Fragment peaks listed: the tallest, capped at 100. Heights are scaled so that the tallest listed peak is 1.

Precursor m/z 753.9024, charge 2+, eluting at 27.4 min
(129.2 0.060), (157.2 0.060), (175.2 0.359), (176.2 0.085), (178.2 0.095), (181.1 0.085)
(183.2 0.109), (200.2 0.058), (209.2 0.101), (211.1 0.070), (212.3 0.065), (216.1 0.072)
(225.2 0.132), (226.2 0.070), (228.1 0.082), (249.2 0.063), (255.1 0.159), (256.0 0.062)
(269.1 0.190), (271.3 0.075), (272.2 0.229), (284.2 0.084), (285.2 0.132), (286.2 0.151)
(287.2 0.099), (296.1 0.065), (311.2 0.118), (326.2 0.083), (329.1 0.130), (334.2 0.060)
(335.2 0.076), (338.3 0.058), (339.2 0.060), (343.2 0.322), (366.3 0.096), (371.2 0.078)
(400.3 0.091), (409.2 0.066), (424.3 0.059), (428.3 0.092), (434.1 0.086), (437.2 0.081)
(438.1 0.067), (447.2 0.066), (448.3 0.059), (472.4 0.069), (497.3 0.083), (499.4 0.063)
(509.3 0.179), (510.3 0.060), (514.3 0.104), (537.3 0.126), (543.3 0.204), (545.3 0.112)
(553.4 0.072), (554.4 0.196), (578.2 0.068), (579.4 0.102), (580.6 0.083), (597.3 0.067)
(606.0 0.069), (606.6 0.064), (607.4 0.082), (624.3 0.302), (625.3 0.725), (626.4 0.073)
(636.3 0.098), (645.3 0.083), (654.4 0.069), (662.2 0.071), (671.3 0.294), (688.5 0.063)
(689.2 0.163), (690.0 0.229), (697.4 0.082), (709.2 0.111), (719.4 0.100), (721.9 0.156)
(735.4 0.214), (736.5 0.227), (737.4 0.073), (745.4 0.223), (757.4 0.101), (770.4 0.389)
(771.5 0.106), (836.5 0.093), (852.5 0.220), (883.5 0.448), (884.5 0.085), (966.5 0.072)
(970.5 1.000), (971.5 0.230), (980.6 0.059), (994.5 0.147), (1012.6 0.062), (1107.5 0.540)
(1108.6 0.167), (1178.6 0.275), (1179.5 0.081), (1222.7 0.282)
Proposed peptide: LSQAHSLVQAEAPR
P(correct): 99%
Could also be: none close
PTMs: none
Bonds covered: 12 of 13
Peptide ends: one end was not made by the enzyme
Assigned peaks:
| m/z | ion |
|---|---|
| 157.2 | y1-H2O |
| 175.2 | y1 |
| 255.1 | y2-NH3 |
| 272.2 | y2 |
| 311.2 | b3-H2O |
| 329.1 | b3 |
| 343.2 | y3 |
| 400.3 | b4 |
| 472.4 | y4 |
| 509.3 | a5 |
| 537.3 | b5 |
| 543.3 | y5 |
| 554.4 | y10++ |
| 624.3 | b6 |
| 654.4 | y6-NH3 |
| 671.3 | y6 |
| 697.4 | y13++ |
| 719.4 | b7-H2O |
| 737.4 | b7 |
| 770.4 | y7 |
| 771.5 | y7 M+1 |
| 836.5 | b8 |
| 883.5 | y8 |
| 884.5 | y8 M+1 |
| 970.5 | y9 |
| 971.5 | y9 M+1 |
| 1107.5 | y10 |
| 1108.6 | y10 M+1 |
| 1178.6 | y11 |
| 1179.5 | y11 M+1 |

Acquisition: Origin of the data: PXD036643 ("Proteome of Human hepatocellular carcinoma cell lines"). Biological source: Homo sapiens. Recorded for this sample: run type: fraction series; strain: HCCLM3; material: cultured cells; health: hepatocellular carcinoma; medium: DMEM with 10% fetal bovine serum; extract: whole-cell lysate tryptic peptides, high-pH reversed-phase fractionated; fraction: 4. Digestion protease: trypsin. Data were collected with HCD fragmentation on Q Exactive HF. Expect fragment mass errors of up to 0.5 m/z.